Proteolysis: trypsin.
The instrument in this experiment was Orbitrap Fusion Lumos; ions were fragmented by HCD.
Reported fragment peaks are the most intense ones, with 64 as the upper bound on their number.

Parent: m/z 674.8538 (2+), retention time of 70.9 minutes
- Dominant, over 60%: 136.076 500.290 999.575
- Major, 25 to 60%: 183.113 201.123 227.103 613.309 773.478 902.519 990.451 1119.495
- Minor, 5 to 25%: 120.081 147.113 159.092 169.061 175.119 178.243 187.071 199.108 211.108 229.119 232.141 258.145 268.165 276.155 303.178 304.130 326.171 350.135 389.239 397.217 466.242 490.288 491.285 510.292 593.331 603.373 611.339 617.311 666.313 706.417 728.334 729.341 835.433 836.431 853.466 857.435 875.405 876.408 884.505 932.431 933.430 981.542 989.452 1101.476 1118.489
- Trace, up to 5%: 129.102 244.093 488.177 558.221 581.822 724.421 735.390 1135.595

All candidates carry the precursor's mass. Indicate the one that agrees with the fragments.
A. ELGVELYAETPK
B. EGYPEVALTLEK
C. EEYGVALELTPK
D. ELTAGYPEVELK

(B)

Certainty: almost certain, 99%
Matched peaks:
129.10 → y1-H2O
136.08 → imm Y
147.11 → y1
169.06 → b2-H2O
187.07 → b2
199.11 → int(PE-CO)
227.10 → int(PE)
258.15 → y2-H2O
276.16 → y2
326.17 → int(PEV)
350.14 → b3
389.24 → y3
490.29 → y4
491.29 → y9-H2O^2
500.29 → y9^2
510.29 → int(PEVAL)
558.22 → b5-H2O
581.82 → y10^2
603.37 → y5
611.34 → int(PEVALT)
773.48 → y7
884.51 → y8-H2O
902.52 → y8
999.58 → y9
Probably mixed in: EVEGGFDFYAGR, 2+, precursor 673.80. Ions: y1 175.12, b2 229.12, y2 232.14, y3 303.18, y4 466.24, y5 613.31, y6 728.33, y7 875.41, y8 932.43, y9 989.45, y10 1118.49